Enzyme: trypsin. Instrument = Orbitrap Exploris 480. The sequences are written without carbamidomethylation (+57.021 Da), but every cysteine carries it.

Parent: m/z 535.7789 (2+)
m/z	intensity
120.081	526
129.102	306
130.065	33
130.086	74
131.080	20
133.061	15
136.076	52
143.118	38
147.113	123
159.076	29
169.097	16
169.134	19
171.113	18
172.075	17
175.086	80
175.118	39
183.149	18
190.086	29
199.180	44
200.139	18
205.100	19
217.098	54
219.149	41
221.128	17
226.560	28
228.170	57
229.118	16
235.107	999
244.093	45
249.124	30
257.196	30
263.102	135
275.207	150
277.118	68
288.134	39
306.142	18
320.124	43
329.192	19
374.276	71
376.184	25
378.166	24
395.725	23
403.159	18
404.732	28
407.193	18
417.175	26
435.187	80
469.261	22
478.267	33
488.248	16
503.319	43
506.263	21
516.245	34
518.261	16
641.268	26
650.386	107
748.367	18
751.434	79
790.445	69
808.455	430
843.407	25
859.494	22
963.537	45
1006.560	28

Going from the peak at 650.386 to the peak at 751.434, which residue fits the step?
That is a gap of 101.048, so it matches threonine (T) (residue mass 101.048).

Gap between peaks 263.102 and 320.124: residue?
Difference 57.022, in line with glycine (G) (residue mass 57.021).

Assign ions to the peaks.
- a(2), 235.107
- immonium F, 120.081
- y(7), 808.455
- y(1)-H2O, 129.102
- y(2), 275.207
- b(2), 263.102
- y(1), 147.113
- y(5), 650.386
- int GTFE, 435.187
- y(6), 751.434
- y(1)-NH3, 130.086
- y(3), 374.276
- y(7)-H2O, 790.445
- int FE, 277.118
- int VK, 228.170
- b(3), 320.124
- y(4), 503.319
- int FGT-H2O, 288.134
- y(8)++, 478.267
- y(2)-H2O, 257.196
- int TF, 249.124
- int GT, 159.076
- y(7)++, 404.732
- int FEV, 376.184
- int TFE, 378.166
- y(7)-H2O++, 395.725
- y(8)-H2O++, 469.261
- int GT-CO, 131.080
- int FGT, 306.142
- b(4)-H2O, 403.159
- int TF-CO, 221.128
- int EV, 229.118

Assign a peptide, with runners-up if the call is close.
DFGTFEVKK, almost certain, 99%

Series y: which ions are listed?
y1, y2, y3, y4, y5, y6, y7 and y8.

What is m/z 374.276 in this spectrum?
The ion at m/z 374.276 is y(3), corresponding to the last 3 residues (VKK), charge 1+.

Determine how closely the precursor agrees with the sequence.
We calculate m/z 535.7795, so the error is -1.1 ppm.

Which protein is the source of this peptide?
Bacterial nucleoid DNA-binding protein (Ferpe_0009, H9U9H9), residues 46 to 54.